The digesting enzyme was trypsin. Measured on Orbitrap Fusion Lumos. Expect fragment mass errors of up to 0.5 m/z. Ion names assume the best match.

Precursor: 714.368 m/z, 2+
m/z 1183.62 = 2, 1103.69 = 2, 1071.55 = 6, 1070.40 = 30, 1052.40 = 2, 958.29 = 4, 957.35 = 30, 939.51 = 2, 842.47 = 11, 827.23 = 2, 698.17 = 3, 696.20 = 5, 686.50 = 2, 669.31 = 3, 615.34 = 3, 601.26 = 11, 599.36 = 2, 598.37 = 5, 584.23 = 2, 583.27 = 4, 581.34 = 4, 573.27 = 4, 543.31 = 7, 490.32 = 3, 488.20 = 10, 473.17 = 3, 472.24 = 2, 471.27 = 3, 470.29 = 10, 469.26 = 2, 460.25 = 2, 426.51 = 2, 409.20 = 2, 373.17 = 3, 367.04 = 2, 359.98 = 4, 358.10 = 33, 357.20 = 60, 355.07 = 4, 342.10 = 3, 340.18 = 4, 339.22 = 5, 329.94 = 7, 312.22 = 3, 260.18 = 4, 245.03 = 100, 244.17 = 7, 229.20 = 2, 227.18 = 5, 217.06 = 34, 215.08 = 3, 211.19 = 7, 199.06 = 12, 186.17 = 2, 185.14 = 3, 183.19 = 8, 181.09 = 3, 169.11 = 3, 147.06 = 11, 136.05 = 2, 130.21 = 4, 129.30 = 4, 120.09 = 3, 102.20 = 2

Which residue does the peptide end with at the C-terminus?
Lysine, written K.

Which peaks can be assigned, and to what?
147.06 is y1, 217.06 is a2, 245.03 is b2, 260.18 is y2, 339.22 is y3-H2O, 357.20 is y3, 470.29 is y4, 581.34 is y5-NH3, 598.37 is y5, 599.36 is y5 13C, 842.47 is y7, 939.51 is y8-H2O, 957.35 is y8, 1070.40 is y9, 1183.62 is y10

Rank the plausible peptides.
#1 DEIIDEDQLPIK | 99%

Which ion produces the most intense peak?
Peak at m/z 245.03, assigned b2: the first 2 residues (DE), charge 1+.

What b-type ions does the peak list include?
b2.

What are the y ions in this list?
y1, y2, y3, y4, y5, y7, y8, y9 and y10.

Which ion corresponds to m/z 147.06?
The ion observed at m/z 147.06 is y1. It represents the last residue (K), charge 1+.